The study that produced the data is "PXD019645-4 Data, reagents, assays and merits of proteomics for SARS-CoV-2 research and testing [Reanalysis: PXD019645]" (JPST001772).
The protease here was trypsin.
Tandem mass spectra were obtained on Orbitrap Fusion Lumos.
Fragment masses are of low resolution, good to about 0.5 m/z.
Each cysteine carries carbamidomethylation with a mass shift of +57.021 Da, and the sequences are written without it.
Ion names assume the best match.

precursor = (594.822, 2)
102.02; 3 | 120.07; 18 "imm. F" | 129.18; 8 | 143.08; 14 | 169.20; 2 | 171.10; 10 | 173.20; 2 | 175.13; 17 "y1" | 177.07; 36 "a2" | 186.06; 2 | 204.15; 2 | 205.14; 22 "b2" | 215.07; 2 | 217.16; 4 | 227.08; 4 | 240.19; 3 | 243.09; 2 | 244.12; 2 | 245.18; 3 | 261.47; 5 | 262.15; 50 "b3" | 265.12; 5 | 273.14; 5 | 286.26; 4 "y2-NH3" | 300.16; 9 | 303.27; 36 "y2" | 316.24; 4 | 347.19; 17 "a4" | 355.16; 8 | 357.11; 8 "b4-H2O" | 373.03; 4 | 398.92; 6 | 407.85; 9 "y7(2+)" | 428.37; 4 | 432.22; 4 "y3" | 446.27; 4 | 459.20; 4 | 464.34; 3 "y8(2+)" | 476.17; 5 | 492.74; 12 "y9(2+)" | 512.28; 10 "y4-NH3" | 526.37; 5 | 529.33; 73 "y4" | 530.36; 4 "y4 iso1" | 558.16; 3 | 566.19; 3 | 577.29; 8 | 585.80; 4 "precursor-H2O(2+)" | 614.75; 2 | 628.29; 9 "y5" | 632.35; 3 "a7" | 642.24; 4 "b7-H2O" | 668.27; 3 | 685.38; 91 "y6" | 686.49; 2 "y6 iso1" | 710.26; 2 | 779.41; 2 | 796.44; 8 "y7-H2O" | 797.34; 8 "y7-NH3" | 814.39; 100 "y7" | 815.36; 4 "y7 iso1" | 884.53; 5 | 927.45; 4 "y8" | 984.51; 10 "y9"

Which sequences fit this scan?
GFGLEGVPEKR [high, 99%]

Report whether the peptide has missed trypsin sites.
Missed after K10; count 1.

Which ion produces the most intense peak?
The signal at m/z 814.39 is annotated y7: the last 7 residues (EGVPEKR), charge 1+.

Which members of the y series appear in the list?
y1, y2, y3, y4, y5, y6, y7, y8 and y9.

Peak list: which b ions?
b2 and b3.